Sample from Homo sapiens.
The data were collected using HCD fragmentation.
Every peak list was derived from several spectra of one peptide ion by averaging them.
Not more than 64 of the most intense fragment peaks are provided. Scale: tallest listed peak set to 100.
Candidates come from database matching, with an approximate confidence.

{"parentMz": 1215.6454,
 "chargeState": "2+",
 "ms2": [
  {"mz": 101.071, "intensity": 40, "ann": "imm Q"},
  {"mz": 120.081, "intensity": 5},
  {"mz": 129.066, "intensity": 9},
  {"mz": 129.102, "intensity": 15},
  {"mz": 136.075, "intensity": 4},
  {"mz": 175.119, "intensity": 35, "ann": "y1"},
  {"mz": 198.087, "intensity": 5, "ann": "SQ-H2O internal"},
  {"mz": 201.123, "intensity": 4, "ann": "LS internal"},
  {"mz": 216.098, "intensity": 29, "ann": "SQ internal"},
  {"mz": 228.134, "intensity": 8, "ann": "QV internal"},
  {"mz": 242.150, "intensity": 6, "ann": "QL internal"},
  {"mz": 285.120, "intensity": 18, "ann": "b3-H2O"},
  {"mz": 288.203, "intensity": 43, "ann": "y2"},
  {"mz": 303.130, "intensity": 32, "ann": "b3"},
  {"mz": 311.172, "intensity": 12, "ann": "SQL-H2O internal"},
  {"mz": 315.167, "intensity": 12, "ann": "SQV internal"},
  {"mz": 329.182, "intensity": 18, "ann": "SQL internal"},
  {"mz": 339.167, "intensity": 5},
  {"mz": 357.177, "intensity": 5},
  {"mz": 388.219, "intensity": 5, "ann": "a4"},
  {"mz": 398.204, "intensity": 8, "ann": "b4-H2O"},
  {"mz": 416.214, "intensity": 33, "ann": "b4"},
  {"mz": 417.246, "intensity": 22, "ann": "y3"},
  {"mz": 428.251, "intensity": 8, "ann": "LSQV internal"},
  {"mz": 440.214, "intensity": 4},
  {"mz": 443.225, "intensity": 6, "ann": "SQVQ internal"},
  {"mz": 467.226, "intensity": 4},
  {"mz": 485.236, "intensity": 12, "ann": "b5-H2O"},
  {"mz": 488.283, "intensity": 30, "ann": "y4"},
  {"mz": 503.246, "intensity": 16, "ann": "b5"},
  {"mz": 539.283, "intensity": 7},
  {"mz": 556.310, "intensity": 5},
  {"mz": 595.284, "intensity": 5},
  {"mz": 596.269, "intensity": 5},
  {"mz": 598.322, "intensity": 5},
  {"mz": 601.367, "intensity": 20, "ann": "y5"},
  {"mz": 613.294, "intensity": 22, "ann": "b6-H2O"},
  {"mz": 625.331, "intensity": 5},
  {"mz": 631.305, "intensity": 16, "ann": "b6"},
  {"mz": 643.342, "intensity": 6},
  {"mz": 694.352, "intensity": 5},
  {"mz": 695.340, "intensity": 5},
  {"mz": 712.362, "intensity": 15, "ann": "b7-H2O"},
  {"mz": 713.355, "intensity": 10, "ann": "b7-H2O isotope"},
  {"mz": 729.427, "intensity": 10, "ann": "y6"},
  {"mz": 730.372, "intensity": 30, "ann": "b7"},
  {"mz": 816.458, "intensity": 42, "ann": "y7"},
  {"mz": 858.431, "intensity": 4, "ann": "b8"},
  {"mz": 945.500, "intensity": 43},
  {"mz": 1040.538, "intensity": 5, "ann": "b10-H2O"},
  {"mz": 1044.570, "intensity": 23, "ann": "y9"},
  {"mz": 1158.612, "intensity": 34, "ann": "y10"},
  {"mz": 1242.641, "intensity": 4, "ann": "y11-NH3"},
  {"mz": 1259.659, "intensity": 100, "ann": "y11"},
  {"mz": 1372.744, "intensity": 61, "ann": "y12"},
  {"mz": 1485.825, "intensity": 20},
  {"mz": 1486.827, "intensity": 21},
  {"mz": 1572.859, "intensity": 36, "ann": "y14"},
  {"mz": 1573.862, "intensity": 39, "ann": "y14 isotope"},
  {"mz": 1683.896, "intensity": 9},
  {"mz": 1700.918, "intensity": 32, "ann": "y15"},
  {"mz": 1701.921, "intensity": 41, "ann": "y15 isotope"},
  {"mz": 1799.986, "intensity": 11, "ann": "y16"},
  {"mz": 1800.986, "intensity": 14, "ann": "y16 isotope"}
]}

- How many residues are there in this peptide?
  22 residues long.

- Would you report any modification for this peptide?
  None to report.

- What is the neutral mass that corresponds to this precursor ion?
  From (m/z − 1.00728) × 2 we get 2429.276 Da.

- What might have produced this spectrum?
  SSQLSQVQSLITNVESQLAEIR
How sure: very strong, 98%

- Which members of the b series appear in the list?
  b3, b4, b5, b6, b7 and b8.

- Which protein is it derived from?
  Keratin, type I cuticular Ha1 (KRT31, Q15323), residues 308 to 329 (not unique: other genes encoding it, 2).

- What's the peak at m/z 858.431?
  The ion b8 accounts for m/z 858.431: the first 8 residues (SSQLSQVQ), charge 1+.